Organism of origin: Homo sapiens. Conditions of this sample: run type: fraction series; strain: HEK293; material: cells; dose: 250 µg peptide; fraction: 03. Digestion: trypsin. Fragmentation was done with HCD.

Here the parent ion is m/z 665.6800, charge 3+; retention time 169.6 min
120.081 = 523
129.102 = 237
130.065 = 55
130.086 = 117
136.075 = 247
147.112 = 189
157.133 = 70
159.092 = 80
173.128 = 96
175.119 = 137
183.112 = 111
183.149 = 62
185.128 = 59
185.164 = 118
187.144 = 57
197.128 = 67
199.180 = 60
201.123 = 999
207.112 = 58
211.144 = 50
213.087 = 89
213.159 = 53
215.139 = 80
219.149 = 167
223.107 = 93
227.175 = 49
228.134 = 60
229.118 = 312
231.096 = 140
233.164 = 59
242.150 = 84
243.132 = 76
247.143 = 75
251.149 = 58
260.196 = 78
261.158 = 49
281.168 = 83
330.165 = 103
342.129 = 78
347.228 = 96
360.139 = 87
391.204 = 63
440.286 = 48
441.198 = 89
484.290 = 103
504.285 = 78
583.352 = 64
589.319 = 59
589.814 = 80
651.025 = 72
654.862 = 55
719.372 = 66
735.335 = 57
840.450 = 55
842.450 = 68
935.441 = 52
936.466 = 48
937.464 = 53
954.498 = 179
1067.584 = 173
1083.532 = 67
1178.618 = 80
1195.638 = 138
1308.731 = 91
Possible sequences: {"DLETQ(deam)VIQLNEQVHSLK": "high, 90%", "DLETQVIQLNEQVHSLK with an M+1 precursor": "very low, 10%"}
Deamidation and a 13C precursor both add about 1 Da.
Calculated mass: 1994.0320 Da | Mass error: -6.9 ppm | Share of listed intensity explained: 59% | Cleavages seen: 11 of 16 | Measured neutral mass: 1994.018 Da
Fragment ions (first sequence):
120.081 = 523 <?>
129.102 = 237 <y1-18>
130.065 = 55 <?>
130.086 = 117 <y1-17>
136.075 = 247 <?>
147.112 = 189 <y1>
157.133 = 70 <?>
159.092 = 80 <?>
173.128 = 96 <?>
175.119 = 137 <?>
183.112 = 111 <?>
183.149 = 62 <?>
185.128 = 59 <?>
185.164 = 118 <internal-VI-28>
187.144 = 57 <?>
197.128 = 67 <?>
199.180 = 60 <?>
201.123 = 999 <a2>
207.112 = 58 <?>
211.144 = 50 <?>
213.087 = 89 <internal-ET-18>
213.159 = 53 <internal-VI>
215.139 = 80 <internal-LE-28>
219.149 = 167 <?>
223.107 = 93 <?>
227.175 = 49 <?>
228.134 = 60 <internal-LN>
229.118 = 312 <b2>
231.096 = 140 <internal-ET>
233.164 = 59 <?>
242.150 = 84 <internal-IQ>
243.132 = 76 <internal-LE>
247.143 = 75 <?>
251.149 = 58 <?>
260.196 = 78 <y2>
261.158 = 49 <?>
281.168 = 83 <?>
330.165 = 103 <a3>
342.129 = 78 <internal-ETQ(deam)-18>
347.228 = 96 <y3>
360.139 = 87 <internal-ETQ(deam)>
391.204 = 63 <?>
440.286 = 48 <?>
441.198 = 89 <b4-18>
484.290 = 103 <y4>
504.285 = 78 <?>
583.352 = 64 <y5>
589.319 = 59 <y10-18^2+>
589.814 = 80 <y10-17^2+>
651.025 = 72 <?>
654.862 = 55 <y11^2+>
719.372 = 66 <?>
735.335 = 57 <?>
840.450 = 55 <y7>
842.450 = 68 <?>
935.441 = 52 <?>
936.466 = 48 <?>
937.464 = 53 <y8-17>
954.498 = 179 <y8>
1067.584 = 173 <y9>
1083.532 = 67 <?>
1178.618 = 80 <y10-17>
1195.638 = 138 <y10>
1308.731 = 91 <y11>